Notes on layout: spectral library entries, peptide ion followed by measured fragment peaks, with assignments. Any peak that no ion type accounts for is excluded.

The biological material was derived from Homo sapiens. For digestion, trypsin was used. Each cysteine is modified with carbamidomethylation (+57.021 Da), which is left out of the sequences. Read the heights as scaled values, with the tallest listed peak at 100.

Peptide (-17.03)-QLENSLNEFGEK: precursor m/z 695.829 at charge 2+
354.161 10 b3
480.244 30 y4
510.233 7 y9-H2O^2
537.228 20 b5-H2O
555.237 30 b5
575.252 9 y10-NH3^2
583.770 8 y10^2
609.286 20 y5
723.330 100 y6
836.410 59 y7
923.440 30 y8
1020.460 6 y9-NH3
1037.487 5 y9
1149.522 6 y10-NH3
Estimated confidence: 0.99

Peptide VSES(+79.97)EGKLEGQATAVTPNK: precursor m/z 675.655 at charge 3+
279.669 2 y5^2
456.253 2 y9-H2O^2
459.260 11 y4
558.326 6 y5
563.769 3 b11-H3PO4^2
571.229 2 b6-H3PO4
599.292 5 b12-H3PO4^2
612.198 2 b5
612.763 4 b11^2
613.620 2 y17^3
629.358 6 y6
689.792 2 b13-H2O^2
698.804 6 b13^2
730.417 12 y7
734.322 2 b14^2
797.310 2 b7
801.449 9 y8
812.410 2 b8-H3PO4
855.413 4 y16^2
911.424 3 y17-NH3^2
986.521 2 y10
1039.419 2 b9
1096.461 3 b10
1295.559 12 b12
1740.880 5 y17-H3PO4
1827.914 12 y18-H3PO4
1925.886 13 y18
2024.956 100 precursor
Estimated confidence: 0.90
Alternatives: VS(+79.97)ESEGKLEGQATAVTPNK (0.05)